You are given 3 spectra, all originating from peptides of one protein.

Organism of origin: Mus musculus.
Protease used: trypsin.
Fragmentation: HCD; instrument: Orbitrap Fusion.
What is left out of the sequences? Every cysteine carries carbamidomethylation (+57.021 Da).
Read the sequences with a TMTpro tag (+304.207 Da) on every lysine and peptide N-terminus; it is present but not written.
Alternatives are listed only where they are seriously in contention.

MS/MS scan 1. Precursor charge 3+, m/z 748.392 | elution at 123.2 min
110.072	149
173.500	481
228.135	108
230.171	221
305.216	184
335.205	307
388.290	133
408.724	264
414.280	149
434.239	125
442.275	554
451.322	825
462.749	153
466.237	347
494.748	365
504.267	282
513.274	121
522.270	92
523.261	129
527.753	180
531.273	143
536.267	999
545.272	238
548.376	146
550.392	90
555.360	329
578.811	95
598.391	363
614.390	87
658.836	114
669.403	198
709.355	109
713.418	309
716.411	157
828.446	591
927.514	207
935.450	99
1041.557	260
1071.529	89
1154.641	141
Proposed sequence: HINM(+15.99)DGTINVDDFK [99%]
Assignments:
110.072	149	immonium H
173.500	481	n/a
228.135	108	internal-IN
230.171	221	n/a
305.216	184	cleaved tag
335.205	307	b_3 2+
388.290	133	n/a
408.724	264	b_4 2+
414.280	149	a_1
434.239	125	n/a
442.275	554	b_1
451.322	825	y_1
462.749	153	n/a
466.237	347	b_5 2+
494.748	365	b_6 2+
504.267	282	n/a
513.274	121	n/a
522.270	92	n/a
523.261	129	n/a
527.753	180	n/a
531.273	143	n/a
536.267	999	b_7-H2O 2+
545.272	238	b_7 2+
548.376	146	n/a
550.392	90	n/a
555.360	329	b_2
578.811	95	n/a
598.391	363	y_2
614.390	87	n/a
658.836	114	b_9 2+
669.403	198	b_3
709.355	109	n/a
713.418	309	y_3
716.411	157	n/a
828.446	591	y_4
927.514	207	y_5
935.450	99	n/a
1041.557	260	y_6
1071.529	89	b_7-H2O
1154.641	141	y_7

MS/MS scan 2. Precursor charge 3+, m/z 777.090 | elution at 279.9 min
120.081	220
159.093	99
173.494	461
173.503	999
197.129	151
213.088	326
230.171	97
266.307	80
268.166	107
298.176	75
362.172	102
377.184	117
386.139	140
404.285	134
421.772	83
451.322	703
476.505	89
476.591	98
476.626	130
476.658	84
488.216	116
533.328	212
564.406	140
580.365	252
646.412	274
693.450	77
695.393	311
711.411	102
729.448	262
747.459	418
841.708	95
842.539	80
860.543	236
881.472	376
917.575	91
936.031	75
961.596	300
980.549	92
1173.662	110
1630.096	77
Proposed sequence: VELTITPDFQWDEK [99%]
Assignments:
120.081	220	immonium F
159.093	99	immonium W
173.494	461	n/a
173.503	999	n/a
197.129	151	n/a
213.088	326	internal-PD
230.171	97	n/a
266.307	80	n/a
268.166	107	n/a
298.176	75	n/a
362.172	102	n/a
377.184	117	n/a
386.139	140	n/a
404.285	134	b_1
421.772	83	n/a
451.322	703	y_1
476.505	89	n/a
476.591	98	n/a
476.626	130	n/a
476.658	84	n/a
488.216	116	internal-PDFQ
533.328	212	b_2
564.406	140	n/a
580.365	252	y_2
646.412	274	b_3
693.450	77	n/a
695.393	311	y_3
711.411	102	n/a
729.448	262	b_4-H2O
747.459	418	b_4
841.708	95	n/a
842.539	80	b_5-H2O
860.543	236	b_5
881.472	376	y_4
917.575	91	n/a
936.031	75	n/a
961.596	300	b_6
980.549	92	n/a
1173.662	110	b_8
1630.096	77	n/a

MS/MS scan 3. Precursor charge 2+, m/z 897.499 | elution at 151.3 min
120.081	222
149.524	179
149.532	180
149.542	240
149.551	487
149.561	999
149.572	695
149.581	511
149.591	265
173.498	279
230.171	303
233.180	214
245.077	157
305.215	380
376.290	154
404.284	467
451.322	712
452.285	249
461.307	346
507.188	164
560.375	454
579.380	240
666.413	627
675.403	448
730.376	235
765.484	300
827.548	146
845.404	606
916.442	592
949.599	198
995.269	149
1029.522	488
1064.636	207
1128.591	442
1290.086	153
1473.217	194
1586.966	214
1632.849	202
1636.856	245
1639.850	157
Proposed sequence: FYDDAIVSQK [99%]
Assignments:
120.081	222	immonium F
149.524	179	n/a
149.532	180	n/a
149.542	240	n/a
149.551	487	n/a
149.561	999	n/a
149.572	695	n/a
149.581	511	n/a
149.591	265	n/a
173.498	279	n/a
230.171	303	n/a
233.180	214	n/a
245.077	157	n/a
305.215	380	cleaved tag
376.290	154	n/a
404.284	467	n/a
451.322	712	y_1
452.285	249	b_1
461.307	346	n/a
507.188	164	n/a
560.375	454	n/a
579.380	240	y_2
666.413	627	y_3
675.403	448	n/a
730.376	235	b_3
765.484	300	y_4
827.548	146	n/a
845.404	606	b_4
916.442	592	b_5
949.599	198	y_6
995.269	149	n/a
1029.522	488	b_6
1064.636	207	y_7
1128.591	442	b_7
1290.086	153	n/a
1473.217	194	n/a
1586.966	214	n/a
1632.849	202	n/a
1636.856	245	n/a
1639.850	157	n/a

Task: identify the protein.
U5 small nuclear ribonucleoprotein 200 kDa helicase (Snrnp200, Q6P4T2).